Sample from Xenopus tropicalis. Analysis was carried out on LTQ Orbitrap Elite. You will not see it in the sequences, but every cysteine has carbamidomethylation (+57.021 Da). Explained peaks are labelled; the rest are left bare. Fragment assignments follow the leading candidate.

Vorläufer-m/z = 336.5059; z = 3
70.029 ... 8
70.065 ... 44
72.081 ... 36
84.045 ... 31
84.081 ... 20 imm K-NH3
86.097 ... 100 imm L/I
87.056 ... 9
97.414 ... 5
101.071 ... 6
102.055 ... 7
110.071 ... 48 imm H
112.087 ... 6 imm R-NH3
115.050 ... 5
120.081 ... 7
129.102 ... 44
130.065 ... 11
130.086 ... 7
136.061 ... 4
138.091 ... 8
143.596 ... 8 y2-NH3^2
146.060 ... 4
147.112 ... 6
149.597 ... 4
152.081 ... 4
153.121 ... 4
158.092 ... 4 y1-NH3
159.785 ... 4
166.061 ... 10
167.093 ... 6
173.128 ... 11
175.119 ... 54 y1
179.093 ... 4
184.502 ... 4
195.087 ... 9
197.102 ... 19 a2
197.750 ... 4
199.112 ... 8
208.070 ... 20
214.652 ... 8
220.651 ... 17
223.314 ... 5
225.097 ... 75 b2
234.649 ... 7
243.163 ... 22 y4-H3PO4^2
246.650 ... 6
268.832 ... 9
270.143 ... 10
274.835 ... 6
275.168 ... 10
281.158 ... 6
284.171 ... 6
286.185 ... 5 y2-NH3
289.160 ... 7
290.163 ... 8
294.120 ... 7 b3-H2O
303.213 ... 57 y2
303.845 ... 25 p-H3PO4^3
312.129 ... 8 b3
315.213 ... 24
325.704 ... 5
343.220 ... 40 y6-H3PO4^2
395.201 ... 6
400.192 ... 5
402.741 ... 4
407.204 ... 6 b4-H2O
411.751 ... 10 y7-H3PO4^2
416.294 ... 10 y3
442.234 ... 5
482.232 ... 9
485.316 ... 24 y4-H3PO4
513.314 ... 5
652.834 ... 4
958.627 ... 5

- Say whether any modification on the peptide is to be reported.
  Yes - phosphorylation on S5.

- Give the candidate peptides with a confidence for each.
  SHSLS(ph)IKR, probability 0.99